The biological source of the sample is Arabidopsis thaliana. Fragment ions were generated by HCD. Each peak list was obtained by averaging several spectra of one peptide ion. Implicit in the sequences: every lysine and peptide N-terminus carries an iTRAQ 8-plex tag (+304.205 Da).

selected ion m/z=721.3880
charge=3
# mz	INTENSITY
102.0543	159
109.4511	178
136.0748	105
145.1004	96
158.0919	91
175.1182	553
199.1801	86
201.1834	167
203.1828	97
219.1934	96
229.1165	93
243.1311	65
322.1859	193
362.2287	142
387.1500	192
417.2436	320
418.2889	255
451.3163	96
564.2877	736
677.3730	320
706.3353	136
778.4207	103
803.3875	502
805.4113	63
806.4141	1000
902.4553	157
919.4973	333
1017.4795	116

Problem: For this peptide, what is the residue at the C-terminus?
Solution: It is arginine (R).

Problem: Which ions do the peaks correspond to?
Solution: 175.1182: y1, 417.2436: y3, 706.3353: y6, 803.3875: y7, 902.4553: y8, 1017.4795: y9, 362.2287: b1, 564.2877: b3, 677.3730: b4, 806.4141: b5, 919.4973: b6, 158.0919: y1-NH3, 778.4207: a5, 229.1165: int(DI), 243.1311: int(IE), 387.1500: int(PSSD), 102.0543: Imm-E

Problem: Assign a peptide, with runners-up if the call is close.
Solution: GSDIELILDVPSSDLER, secure

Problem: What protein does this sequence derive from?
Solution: Glucan endo-1,3-beta-glucosidase, acidic isoform (BG2, P33157), residues 76 to 92.

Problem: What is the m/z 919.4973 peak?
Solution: m/z 919.4973 = b6; the first 6 residues (GSDIEL), charge 1+.

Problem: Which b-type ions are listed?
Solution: b1, b3, b4, b5 and b6.